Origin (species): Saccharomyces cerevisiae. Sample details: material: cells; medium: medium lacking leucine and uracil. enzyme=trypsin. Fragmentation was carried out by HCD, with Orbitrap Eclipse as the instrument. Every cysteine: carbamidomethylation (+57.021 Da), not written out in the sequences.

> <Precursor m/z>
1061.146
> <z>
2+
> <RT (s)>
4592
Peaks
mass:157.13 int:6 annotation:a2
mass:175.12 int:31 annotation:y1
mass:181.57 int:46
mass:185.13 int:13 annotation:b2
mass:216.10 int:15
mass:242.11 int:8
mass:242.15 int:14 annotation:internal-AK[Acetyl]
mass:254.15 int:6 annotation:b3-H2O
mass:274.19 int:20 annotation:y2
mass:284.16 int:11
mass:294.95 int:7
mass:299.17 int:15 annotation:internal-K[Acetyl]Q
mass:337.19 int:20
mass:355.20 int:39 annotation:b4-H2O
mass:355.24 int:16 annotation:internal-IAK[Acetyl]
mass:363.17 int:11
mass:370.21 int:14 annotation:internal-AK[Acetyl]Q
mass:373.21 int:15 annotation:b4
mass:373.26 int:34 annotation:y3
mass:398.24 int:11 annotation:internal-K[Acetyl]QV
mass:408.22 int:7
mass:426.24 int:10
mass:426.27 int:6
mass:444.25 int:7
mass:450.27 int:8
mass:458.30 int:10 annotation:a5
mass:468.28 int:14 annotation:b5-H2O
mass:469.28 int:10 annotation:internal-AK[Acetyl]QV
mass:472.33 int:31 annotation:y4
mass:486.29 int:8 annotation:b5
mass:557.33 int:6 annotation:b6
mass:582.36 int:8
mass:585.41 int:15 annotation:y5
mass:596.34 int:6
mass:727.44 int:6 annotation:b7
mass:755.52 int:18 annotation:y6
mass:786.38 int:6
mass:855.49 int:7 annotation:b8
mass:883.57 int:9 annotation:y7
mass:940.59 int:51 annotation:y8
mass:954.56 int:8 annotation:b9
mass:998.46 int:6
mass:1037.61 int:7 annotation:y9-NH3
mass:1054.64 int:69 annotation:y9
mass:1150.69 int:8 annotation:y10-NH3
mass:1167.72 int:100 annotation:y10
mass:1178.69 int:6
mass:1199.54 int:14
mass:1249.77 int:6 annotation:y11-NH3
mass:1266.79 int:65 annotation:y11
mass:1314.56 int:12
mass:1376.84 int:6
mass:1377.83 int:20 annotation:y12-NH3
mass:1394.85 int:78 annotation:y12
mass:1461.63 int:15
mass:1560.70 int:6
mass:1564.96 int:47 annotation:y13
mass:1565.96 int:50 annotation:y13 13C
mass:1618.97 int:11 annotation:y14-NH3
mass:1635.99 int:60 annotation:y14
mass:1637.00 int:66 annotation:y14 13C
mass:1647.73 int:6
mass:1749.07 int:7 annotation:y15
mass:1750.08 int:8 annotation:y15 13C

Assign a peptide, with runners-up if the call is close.
LASTIAK[Acetyl]QVLNGQK[Acetyl]IVVVR (90%)

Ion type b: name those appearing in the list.
b2, b4, b5, b6, b7, b8 and b9.

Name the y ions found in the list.
y1, y2, y3, y4, y5, y6, y7, y8, y9, y10, y11, y12, y13, y14 and y15.